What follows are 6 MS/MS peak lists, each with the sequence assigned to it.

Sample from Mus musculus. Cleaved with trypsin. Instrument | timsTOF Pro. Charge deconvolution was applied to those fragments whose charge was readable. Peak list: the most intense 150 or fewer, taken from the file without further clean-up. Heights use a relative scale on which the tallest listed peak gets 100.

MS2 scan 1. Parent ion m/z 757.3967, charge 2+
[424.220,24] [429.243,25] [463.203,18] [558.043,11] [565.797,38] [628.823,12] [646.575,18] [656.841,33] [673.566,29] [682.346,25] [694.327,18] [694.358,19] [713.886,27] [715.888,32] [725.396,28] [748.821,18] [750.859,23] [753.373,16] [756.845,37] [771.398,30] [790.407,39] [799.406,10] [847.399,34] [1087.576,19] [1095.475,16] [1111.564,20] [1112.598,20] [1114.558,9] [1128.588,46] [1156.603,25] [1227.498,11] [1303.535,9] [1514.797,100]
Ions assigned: 429.24 [y4]; 628.82 [y11^2+]; 713.89 [y13^2+]; 790.41 [y7]; 1111.56 [y10-NH3]; 1128.59 [y10]; 1156.60 [b11]
Proposed sequence: SVAQPQLHSHAPNK (probable, 90%)

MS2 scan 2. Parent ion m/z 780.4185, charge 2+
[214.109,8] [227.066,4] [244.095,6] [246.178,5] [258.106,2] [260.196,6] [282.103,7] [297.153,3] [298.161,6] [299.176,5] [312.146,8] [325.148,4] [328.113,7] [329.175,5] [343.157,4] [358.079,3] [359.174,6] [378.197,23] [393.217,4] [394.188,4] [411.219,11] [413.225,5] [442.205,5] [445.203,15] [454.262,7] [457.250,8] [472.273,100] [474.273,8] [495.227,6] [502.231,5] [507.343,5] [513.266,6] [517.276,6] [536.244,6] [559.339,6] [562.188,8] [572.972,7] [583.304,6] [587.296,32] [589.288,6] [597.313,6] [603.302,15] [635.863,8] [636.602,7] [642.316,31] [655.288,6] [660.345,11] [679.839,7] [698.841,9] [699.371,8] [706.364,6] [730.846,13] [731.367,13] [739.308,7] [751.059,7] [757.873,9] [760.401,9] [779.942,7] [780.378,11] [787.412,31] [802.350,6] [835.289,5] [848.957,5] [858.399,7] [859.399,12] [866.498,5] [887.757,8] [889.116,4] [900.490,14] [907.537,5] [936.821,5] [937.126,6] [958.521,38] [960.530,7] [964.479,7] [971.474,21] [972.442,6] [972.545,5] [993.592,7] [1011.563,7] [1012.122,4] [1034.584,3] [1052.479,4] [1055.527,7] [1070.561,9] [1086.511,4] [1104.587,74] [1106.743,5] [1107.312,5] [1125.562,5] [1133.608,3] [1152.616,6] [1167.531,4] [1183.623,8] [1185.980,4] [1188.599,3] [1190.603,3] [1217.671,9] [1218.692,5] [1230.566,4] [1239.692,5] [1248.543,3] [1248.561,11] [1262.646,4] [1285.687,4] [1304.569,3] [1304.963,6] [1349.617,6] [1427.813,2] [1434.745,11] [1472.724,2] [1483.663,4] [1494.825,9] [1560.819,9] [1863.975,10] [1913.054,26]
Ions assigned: 227.07 [b2-NH3]; 244.10 [b2]; 246.18 [y2]; 325.15 [b3-H2O]; 343.16 [b3]; 454.26 [y4-H2O]; 472.27 [y4]; 587.30 [y5]; 603.30 [b5]; 642.32 [b6-H2O]; 660.35 [b6]; 787.41 [y7]; 900.49 [y8]; 1070.56 [b10-H2O]; 1104.59 [y10]; 1217.67 [y11]
Proposed sequence: ENVIFGISLDPEVK (secure, 99%)

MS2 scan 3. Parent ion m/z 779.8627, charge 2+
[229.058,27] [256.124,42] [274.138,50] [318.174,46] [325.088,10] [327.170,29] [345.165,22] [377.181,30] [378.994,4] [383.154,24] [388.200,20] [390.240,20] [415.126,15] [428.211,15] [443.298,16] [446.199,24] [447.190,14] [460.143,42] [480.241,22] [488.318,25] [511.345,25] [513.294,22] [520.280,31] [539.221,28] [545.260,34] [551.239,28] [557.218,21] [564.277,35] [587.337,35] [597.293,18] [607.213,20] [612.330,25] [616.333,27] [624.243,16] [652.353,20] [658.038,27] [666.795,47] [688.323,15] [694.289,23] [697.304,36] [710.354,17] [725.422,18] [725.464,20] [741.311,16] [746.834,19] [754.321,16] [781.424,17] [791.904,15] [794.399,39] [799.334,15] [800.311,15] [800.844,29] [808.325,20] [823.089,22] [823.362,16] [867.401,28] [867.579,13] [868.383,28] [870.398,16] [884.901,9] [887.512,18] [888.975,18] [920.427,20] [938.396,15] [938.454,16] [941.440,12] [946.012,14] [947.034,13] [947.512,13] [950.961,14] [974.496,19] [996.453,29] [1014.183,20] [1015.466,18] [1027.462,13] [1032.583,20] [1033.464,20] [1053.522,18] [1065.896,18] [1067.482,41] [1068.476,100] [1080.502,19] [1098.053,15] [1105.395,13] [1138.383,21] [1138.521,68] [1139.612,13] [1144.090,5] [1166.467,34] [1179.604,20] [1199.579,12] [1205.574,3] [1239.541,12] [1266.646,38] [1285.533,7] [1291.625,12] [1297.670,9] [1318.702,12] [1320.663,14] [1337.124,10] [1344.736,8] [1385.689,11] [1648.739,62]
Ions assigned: 274.14 [b3]; 754.32 [y6]; 867.40 [y7]; 996.45 [y8]; 1033.46 [b10-H2O]; 1067.48 [y9]; 1138.52 [y10]
Proposed sequence: SSVFAAEIMDAFDR (probable, 90%)

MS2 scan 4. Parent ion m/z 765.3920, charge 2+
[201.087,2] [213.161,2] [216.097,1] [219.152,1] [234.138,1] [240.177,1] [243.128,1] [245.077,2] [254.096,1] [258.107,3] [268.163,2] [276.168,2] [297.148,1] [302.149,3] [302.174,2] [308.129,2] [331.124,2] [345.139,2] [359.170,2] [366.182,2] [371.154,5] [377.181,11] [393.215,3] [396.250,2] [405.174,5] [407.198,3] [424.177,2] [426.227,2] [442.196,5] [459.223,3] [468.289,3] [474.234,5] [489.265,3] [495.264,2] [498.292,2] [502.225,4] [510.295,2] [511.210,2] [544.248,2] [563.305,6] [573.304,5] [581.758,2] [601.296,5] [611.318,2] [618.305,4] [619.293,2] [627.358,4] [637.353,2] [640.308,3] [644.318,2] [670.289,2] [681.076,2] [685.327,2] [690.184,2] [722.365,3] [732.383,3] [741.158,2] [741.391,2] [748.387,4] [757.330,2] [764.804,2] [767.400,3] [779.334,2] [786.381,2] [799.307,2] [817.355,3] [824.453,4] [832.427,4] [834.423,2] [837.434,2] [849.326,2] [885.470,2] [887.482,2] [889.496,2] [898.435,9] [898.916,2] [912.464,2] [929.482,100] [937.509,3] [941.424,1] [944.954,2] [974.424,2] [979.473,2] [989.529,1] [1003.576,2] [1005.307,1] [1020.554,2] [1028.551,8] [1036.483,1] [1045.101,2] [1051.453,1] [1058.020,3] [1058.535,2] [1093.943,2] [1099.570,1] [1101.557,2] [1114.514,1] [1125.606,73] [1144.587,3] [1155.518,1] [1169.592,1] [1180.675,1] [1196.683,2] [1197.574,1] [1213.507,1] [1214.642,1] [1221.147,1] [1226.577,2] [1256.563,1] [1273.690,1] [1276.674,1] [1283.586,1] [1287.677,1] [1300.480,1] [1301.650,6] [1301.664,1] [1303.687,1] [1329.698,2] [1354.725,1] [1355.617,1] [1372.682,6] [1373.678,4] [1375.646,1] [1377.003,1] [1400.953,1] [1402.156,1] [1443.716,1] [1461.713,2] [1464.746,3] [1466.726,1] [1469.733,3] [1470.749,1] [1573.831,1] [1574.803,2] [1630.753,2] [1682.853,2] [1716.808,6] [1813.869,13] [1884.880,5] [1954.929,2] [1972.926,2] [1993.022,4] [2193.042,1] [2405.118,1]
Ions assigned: 201.09 [b2]; 258.11 [b3]; 302.15 [int(GFP)]; 377.18 [a4]; 405.17 [b4]; 474.23 [a5]; 489.27 [y3]; 502.23 [b5]; 563.31 [y9^2+]; 573.30 [a6]; 601.30 [b6]; 618.31 [y4]; 637.35 [int(PVPTIE)]; 832.43 [y6]; 912.46 [y7-NH3]; 929.48 [y7]; 1028.55 [y8]; 1125.61 [y9]; 1329.70 [y11]
Proposed sequence: AEGFPVPTIEWQR (secure, 99%)

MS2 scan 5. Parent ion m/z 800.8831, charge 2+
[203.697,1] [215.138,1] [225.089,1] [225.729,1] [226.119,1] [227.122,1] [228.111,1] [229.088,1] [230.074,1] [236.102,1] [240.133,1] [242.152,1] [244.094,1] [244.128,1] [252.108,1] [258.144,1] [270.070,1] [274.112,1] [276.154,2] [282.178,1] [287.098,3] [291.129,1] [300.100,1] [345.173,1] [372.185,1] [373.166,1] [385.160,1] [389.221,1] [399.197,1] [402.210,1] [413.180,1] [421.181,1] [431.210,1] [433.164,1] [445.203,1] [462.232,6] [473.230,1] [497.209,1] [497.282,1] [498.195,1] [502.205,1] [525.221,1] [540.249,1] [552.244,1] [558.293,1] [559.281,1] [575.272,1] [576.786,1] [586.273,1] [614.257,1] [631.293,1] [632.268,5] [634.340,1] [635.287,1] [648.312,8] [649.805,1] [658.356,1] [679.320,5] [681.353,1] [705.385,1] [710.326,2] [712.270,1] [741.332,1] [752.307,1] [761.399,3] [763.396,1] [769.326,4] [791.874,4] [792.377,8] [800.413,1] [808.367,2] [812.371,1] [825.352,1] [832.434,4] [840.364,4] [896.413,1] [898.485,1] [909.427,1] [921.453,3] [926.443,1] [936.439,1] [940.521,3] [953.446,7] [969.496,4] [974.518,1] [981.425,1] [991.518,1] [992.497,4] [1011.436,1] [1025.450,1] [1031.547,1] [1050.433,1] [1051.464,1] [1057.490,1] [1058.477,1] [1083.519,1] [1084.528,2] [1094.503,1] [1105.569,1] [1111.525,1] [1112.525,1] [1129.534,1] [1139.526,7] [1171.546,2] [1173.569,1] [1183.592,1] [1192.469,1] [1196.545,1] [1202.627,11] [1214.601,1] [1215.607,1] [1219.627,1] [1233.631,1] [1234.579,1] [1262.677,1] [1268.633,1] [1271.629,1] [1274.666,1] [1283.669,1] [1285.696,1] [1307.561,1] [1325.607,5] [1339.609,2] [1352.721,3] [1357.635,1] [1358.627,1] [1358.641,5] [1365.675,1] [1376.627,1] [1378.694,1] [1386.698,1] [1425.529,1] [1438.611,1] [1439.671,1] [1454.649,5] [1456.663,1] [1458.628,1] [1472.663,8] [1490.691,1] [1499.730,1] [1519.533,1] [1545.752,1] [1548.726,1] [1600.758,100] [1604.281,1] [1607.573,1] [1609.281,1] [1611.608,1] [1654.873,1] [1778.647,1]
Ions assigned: 226.12 [b2-H2O]; 244.13 [b2]; 258.14 [y2-H2O]; 276.15 [y2]; 402.21 [a3]; 413.18 [b3-NH3]; 445.20 [y3-NH3]; 462.23 [y3]; 502.21 [int(WWE)]; 614.26 [b5-H2O]; 631.29 [y4-NH3]; 632.27 [b5]; 648.31 [y4]; 679.32 [y10^2+]; 741.33 [a6]; 752.31 [b6-NH3]; 761.40 [y5]; 769.33 [b6]; 791.87 [precursor-H2O^2+]; 792.38 [precursor-H2O^2+ iso1]; 812.37 [a7]; 832.43 [y6]; 840.36 [b7]; 953.45 [b8]; 969.50 [y7]; 1084.53 [y8]; 1111.53 [a9]; 1112.53 [a9 iso1]; 1139.53 [b9]; 1171.55 [y9]; 1325.61 [b10]; 1357.64 [y10]; 1358.63 [y10 iso1]; 1454.65 [b11]; 1472.66 [y11]; 1600.76 [precursor]
Proposed sequence: KDWSDHALWWEK (secure, 99%)

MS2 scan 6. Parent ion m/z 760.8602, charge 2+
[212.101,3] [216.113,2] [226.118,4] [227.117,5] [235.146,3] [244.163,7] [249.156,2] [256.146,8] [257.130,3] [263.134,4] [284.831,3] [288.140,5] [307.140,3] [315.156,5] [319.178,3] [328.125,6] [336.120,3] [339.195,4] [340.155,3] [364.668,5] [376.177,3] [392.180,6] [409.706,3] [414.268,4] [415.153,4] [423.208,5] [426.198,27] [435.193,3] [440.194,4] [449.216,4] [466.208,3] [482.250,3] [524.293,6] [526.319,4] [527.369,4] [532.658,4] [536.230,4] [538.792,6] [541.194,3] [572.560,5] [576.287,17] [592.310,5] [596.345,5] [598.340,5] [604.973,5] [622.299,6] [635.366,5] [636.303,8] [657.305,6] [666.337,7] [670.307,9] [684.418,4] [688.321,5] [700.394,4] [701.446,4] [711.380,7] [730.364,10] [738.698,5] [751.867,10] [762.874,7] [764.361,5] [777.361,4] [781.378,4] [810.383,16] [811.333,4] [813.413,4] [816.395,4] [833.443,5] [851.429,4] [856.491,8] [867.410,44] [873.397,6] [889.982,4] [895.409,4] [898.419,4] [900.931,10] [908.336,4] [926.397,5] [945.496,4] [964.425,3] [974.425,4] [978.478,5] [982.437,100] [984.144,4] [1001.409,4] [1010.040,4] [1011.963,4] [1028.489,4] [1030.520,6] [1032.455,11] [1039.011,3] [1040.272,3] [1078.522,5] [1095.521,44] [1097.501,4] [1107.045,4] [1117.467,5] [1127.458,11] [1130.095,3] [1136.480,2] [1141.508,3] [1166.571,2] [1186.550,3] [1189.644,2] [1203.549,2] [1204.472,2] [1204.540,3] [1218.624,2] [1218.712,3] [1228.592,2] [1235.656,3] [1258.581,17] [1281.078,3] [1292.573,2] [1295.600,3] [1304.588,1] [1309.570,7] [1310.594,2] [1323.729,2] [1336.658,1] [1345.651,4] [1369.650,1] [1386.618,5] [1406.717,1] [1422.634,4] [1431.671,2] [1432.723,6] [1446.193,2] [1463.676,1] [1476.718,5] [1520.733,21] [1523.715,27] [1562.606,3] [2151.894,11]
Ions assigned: 235.15 [a2]; 263.13 [b2]; 392.18 [int(YID)]; 426.20 [b3]; 576.29 [y5]; 636.30 [b5-H2O]; 751.87 [precursor-H2O^2+]; 810.38 [y7]; 867.41 [y8]; 964.43 [y9-H2O]; 982.44 [y9]; 1032.46 [b9]; 1095.52 [y10]; 1258.58 [y11]
Proposed sequence: VYYIDGSFSWGAR (secure, 99%)